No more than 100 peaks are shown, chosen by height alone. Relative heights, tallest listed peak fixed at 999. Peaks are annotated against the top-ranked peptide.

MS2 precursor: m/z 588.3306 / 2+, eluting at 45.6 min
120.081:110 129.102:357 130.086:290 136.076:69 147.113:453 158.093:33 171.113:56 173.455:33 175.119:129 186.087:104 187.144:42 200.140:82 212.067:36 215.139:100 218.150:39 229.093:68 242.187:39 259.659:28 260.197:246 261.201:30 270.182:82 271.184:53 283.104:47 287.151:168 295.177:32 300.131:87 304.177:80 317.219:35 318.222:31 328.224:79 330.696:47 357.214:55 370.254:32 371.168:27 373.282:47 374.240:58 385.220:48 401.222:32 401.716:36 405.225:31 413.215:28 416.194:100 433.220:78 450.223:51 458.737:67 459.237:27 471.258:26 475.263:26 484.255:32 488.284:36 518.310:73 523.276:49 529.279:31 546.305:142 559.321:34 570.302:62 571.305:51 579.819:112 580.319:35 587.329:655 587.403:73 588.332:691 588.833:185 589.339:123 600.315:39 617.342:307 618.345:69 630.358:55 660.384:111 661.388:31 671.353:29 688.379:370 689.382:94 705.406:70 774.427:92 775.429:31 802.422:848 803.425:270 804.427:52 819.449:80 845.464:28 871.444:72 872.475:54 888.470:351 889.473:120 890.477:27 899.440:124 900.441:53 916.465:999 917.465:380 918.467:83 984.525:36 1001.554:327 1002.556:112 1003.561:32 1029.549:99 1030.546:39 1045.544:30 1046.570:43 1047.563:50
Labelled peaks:
916.465: b8
802.422: b7
588.332: precursor++
147.113: y1
917.465: b8 M+1
688.379: b6
129.102: y1-H2O
888.470: a8
1001.554: a9
617.342: b5
130.086: y1-NH3
803.425: b7 M+1
260.197: y2
588.833: precursor++ M+1
287.151: b2-NH3
546.305: b4
899.440: b8-NH3
589.339: precursor++ M+2
889.473: a8 M+1
1002.556: a9 M+1
579.819: precursor-NH3++
660.384: a6
120.081: immonium F
186.087: int. AN
416.194: b3-NH3
1029.549: b9
689.382: b6 M+1
774.427: a7
300.131: int. ANN
918.467: b8 M+2
304.177: b2
433.220: b3
518.310: a4
618.345: b5 M+1
229.093: int. NN
458.737: b8++
374.240: y3
357.214: y3-NH3
630.358: y6
900.441: b8-NH3 M+1
804.427: b7 M+2
450.223: b8-NH3++
1030.546: b9 M+1
242.187: y2-H2O
600.315: b5-NH3
488.284: y4
401.716: b7++
580.319: precursor-NH3++ M+1
559.321: y5
158.093: int. AN-CO
1003.561: a9 M+2
405.225: a3
775.429: a7 M+1
529.279: b4-NH3
661.388: a6 M+1
261.201: y2 M+1
671.353: b6-NH3
413.215: int. ANNL
459.237: b8++ M+1
371.168: int. AANN
890.477: a8 M+2
471.258: y4-NH3
Interpretation: FREIAANNLK (high)
Formula: C52H86N16O15 | Monoisotopic mass: 1174.6459 Da | Precursor mass error: +0.7 ppm | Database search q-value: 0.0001 | Observed mass: 1174.647 Da

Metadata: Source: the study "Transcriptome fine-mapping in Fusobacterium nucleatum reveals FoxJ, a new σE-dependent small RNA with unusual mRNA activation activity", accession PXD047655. Derived from Fusobacterium nucleatum subsp. nucleatum ATCC 23726. Recorded for this sample: strain: ATCC 23726; material: cells; genome: NZ_CP028109.1. Digested with trypsin. The measurements used Orbitrap Fusion as the mass spectrometer and HCD for fragmentation.